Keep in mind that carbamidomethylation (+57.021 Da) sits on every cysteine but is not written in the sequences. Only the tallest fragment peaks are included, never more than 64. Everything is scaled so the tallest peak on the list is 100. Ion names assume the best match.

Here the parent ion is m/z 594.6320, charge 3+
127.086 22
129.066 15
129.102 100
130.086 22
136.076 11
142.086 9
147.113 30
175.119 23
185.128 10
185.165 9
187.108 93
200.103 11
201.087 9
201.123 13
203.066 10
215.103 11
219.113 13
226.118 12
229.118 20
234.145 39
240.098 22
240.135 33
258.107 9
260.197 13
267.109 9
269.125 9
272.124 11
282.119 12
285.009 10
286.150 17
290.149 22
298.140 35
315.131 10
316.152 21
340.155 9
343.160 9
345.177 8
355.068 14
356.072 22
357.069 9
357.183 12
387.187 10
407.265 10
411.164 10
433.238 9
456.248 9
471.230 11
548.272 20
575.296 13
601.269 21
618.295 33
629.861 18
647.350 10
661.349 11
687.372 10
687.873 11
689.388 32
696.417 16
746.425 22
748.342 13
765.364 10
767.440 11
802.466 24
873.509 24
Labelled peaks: 234.145 -> y2; 433.238 -> y4; 548.272 -> y5; 661.349 -> y6; 286.150 -> b2; 357.183 -> b3; 471.230 -> b4; 618.295 -> b5; 765.364 -> b6; 345.177 -> y3-NH3; 269.125 -> b2-NH3; 601.269 -> b5-NH3; 748.342 -> b6-NH3
Possible identities:
#1 NK[+43.0058]ANFFVEQIDAQKS (fair, 80%)
#2 [+43.0058]-NKANFFVEQIDAQKS (speculative, 10%)
Source protein: EF-hand domain-containing protein (DPMN_123039, A0A9D4GTP7)
Location: 187-201

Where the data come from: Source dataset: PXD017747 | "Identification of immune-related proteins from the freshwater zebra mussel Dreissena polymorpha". organism=Dreissena polymorpha. For digestion, trypsin was used. Recorded on Q Exactive HF.